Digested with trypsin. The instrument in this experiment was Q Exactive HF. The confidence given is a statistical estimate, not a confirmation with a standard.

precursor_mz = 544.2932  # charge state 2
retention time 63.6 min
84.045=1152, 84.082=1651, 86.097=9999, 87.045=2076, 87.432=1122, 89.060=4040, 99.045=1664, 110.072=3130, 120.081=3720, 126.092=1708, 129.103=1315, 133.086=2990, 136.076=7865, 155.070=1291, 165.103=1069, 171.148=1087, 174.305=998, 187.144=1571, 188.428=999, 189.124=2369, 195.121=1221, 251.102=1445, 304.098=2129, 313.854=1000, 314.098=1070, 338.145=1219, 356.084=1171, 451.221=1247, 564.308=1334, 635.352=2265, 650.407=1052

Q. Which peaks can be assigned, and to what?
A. 84.045 immonium E-H2O; 86.097 immonium L/I; 110.072 immonium H; 136.076 immonium Y; 189.124 y2; 338.145 b3; 451.221 b4; 564.308 b5; 635.352 b6

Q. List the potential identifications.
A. EHALLAYTLG, 98%